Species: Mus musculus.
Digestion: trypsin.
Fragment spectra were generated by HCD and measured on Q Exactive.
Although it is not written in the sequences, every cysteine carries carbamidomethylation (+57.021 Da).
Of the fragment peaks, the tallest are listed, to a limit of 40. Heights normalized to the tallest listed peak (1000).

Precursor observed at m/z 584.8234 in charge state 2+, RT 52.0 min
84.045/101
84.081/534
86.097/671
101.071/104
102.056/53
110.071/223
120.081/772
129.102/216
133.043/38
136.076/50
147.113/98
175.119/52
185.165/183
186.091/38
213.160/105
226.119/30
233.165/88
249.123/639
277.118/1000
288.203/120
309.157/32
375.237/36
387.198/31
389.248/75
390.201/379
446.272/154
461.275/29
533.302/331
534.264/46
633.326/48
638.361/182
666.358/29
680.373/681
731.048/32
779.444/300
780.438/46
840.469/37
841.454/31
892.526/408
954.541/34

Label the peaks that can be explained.
147.113 (y1), 389.248 (y2), 446.272 (y3), 533.302 (y4), 680.373 (y5), 779.444 (y6), 892.526 (y7), 277.118 (b2), 390.201 (b3), 129.102 (y1-H2O), 249.123 (a2), 185.165 (internal LV-CO), 213.160 (internal LV), 387.198 (internal SGK(gg)), 534.264 (internal FSGK(gg)), 84.045 (immonium E-H2O), 84.081 (immonium K-NH3), 86.097 (immonium L/I), 102.056 (immonium E), 120.081 (immonium F)

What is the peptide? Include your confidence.
1. FELVFSGK(gg)K	firm

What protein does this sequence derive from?
Pleckstrin homology domain-containing family M member 1 (Plekhm1, Q7TSI1), residues 611 to 619.

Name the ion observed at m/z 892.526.
Peak m/z 892.526 -> y7: the last 7 residues (LVFSGKK), charge 1+.

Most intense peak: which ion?
Assignment for m/z 277.118: b2, i.e. the first 2 residues (FE), charge 1+.

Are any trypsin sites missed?
No missed sites.